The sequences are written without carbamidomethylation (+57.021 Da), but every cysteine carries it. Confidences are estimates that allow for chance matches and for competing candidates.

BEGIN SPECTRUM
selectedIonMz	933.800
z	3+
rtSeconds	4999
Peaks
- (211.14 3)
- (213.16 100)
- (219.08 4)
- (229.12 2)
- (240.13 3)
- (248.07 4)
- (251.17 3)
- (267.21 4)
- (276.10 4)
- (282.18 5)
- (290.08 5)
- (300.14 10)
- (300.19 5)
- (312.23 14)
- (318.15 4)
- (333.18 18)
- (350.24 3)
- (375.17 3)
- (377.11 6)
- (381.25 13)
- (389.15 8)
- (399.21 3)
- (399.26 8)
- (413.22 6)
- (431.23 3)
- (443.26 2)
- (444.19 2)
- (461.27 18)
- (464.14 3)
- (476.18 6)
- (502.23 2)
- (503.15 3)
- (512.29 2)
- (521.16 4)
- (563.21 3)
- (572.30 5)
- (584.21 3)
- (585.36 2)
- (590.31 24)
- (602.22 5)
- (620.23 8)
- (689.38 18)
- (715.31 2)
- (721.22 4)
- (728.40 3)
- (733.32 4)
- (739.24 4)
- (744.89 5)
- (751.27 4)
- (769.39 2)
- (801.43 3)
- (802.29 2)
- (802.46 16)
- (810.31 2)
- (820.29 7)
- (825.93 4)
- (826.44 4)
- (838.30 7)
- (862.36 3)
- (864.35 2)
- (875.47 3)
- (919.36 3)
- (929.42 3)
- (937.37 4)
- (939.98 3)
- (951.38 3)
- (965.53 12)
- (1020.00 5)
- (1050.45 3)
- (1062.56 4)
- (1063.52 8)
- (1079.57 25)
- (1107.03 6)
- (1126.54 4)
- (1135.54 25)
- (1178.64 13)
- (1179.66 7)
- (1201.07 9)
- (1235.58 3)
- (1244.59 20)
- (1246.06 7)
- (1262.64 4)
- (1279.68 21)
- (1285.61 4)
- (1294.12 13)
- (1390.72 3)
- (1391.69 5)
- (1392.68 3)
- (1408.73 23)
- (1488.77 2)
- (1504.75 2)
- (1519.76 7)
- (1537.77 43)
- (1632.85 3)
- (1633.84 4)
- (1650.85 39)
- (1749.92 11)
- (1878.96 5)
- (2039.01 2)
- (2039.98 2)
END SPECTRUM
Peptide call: VIVSMGSSCEVIEETVNYLVEKGEK, probability 99%
Mods: only the fixed ones
Calculated monoisotopic mass: 2798.3718 Da
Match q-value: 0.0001
Precursor neutral mass: 2798.378 Da
Peaks accounted for: {"333.18": "y3", "461.27": "y4", "590.31": "y5", "689.38": "y6", "802.46": "y7", "965.53": "y8", "1079.57": "y9", "1178.64": "y10", "1279.68": "y11", "1408.73": "y12", "1537.77": "y13", "769.39": "y13++", "1650.85": "y14", "825.93": "y14++", "1749.92": "y15", "875.47": "y15++", "1878.96": "y16", "939.98": "y16++", "1020.00": "y17++", "1063.52": "y18++", "1107.03": "y19++", "1135.54": "y20++", "1201.07": "y21++", "1244.59": "y22++", "1294.12": "y23++", "213.16": "b2", "312.23": "b3", "399.26": "b4", "1050.45": "b10", "443.26": "y4-H2O", "572.30": "y5-H2O", "1390.72": "y12-H2O", "1391.69": "y12-NH3", "1519.76": "y13-H2O", "1632.85": "y14-H2O", "1633.84": "y14-NH3", "1126.54": "y20-H2O++", "1235.58": "y22-H2O++", "381.25": "b4-H2O", "512.29": "b5-H2O", "219.08": "SM internal", "229.12": "EV internal", "248.07": "SC internal", "276.10": "SMG internal", "282.18": "IVS-H2O internal", "290.08": "CE internal", "300.14": "VSM-H2O internal", "300.19": "IVS internal", "318.15": "VSM internal", "375.17": "VSMG internal", "377.11": "SCE internal", "389.15": "CEV internal", "431.23": "IVSM internal", "464.14": "SSCE internal", "476.18": "SCEV internal", "502.23": "CEVI internal"}

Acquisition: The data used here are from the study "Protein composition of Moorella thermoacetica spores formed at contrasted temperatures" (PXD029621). The sample was prepared from Moorella thermoacetica ATCC 39073. Sample conditions: strain: ATCC 39073; material: spores; treatment: sporulation at 55 °C; medium: meat liver agar; extract: total spore protein extract. Enzyme used for proteolysis: trypsin. Mass spectrometer Exactive Plus, fragmentation HCD.